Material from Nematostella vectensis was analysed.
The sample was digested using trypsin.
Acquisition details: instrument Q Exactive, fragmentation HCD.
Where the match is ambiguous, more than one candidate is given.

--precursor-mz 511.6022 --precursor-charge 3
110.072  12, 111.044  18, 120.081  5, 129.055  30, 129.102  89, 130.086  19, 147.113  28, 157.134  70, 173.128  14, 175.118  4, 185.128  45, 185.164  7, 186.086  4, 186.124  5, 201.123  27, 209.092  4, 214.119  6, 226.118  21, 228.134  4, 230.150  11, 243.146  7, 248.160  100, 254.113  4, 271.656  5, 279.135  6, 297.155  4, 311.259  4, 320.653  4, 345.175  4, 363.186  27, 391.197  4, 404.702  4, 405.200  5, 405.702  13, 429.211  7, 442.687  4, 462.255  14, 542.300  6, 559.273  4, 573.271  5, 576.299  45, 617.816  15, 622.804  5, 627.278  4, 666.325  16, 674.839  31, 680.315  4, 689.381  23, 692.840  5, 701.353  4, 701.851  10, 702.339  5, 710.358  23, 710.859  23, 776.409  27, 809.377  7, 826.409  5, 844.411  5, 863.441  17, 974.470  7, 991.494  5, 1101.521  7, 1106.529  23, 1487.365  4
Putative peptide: LANKDQSSLNVDTK
Posterior probability: 0.99
Modifications: none | Error: +0.4 ppm | Matched intensity: 79% | Cleavages seen: 13 of 13 | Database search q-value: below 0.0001 | Precursor neutral mass: 1531.785 Da | Order taken from the database: none
Marked peaks: y2+ (248.160); y1-H2O+ (129.102); a2+ (157.134); b2+ (185.128); y5+ (576.299); y12++ (674.839); y1+ (147.113); int(SL) (201.123); y3+ (363.186); y7+ (776.409); y13++ iso1 (710.859); y6+ (689.381); y10+ (1106.529); y13++ (710.358); y1-NH3+ (130.086); y8+ (863.441); y12-NH3++ (666.325); y11++ (617.816); int(SL-CO) (173.128); y4+ (462.255); y2-H2O+ (230.150); y13-NH3++ (701.851); int(ANKD) (429.211); y9-NH3+ (974.470); int(NK) (243.146); b5+ (542.300); int(NV) (214.119); b8+ (844.411); y9+ (991.494); int(NV-CO) (186.124); b8-H2O+ (826.409); int(LN) (228.134); y5-NH3+ (559.273); y13-H2O++ (701.353); y3-H2O+ (345.175); int(AN) (186.086)